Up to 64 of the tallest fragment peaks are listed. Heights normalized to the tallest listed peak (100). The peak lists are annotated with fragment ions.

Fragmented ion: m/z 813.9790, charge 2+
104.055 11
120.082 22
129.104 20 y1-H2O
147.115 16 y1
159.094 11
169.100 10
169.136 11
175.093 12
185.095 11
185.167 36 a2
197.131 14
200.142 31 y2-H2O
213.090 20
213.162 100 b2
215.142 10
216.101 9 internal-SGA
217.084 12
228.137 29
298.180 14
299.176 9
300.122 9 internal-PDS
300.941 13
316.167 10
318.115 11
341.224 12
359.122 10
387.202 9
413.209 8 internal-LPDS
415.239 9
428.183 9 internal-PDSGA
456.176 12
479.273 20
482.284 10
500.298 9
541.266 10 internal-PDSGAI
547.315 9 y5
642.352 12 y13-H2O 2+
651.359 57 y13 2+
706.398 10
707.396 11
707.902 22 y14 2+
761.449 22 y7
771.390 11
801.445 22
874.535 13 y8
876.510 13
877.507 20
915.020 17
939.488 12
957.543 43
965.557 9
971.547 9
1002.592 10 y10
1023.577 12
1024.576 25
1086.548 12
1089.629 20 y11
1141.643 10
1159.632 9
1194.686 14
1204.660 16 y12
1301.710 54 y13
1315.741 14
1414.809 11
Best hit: VLLPDSGAITIIESAK
Confidence: 0.99
Calculated mass: 1625.9240 Da
Error: +12.0 ppm
Bonds covered: 9 of 15
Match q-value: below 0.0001
Precursor neutral mass: 1625.943 Da

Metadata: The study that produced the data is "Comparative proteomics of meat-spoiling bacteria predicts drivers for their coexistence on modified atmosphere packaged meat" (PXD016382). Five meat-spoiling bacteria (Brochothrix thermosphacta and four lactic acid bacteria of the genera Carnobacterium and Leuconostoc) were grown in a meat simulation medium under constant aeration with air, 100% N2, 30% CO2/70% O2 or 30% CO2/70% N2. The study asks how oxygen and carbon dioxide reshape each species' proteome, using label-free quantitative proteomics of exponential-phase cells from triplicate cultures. Recorded for this sample: material: bacterial cells; medium: meat simulation medium; time: exponential growth phase. Proteins were cut into peptides with trypsin. MS instrument: Q Exactive HF-X | fragmentation: HCD.